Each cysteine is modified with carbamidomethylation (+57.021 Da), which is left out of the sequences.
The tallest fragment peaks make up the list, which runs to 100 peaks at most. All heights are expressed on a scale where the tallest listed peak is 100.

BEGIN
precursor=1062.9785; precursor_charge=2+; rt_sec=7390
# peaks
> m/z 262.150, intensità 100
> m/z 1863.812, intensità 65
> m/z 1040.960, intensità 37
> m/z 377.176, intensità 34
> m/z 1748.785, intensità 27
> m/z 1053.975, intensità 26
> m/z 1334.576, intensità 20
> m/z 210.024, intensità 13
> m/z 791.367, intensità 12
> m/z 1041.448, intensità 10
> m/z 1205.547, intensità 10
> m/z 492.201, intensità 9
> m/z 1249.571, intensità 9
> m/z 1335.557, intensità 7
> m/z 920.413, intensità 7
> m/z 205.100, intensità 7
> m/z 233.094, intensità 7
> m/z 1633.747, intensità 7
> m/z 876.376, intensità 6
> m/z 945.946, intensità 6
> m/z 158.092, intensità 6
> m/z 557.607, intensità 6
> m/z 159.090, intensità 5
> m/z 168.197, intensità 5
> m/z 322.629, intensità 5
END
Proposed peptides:
1. TMASAREESLEEWIDDSR - 90%
Modifications: none; Backbone bonds with an ion: 7 of 17; Measured neutral mass: 2123.942 Da; Stretches of unproven order: T1-M2, A3-E8, S9-E11, W13-I14, S17-R18
Assignments: 262.150 y_2; 1863.812 b_16; 377.176 y_3; 1748.785 b_15; 1053.975 parent-H2O^2+; 1334.576 b_12; 791.367 y_6; 1205.547 b_11; 492.201 y_4; 1249.571 y_10; 920.413 y_7; 205.100 a_2; 233.094 b_2; 1633.747 b_14; 876.376 b_8; 158.092 y_1-NH3; 159.090 imm W

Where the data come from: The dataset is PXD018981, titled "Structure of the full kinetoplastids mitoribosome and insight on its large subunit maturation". Species listed for the study: Leishmania tarentolae and Trypanosoma cruzi cruzi. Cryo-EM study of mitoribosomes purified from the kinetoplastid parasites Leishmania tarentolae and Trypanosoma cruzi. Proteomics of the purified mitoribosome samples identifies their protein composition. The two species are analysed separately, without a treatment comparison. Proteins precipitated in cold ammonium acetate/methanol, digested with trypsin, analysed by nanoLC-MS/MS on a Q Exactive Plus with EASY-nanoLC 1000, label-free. Enzyme: trypsin.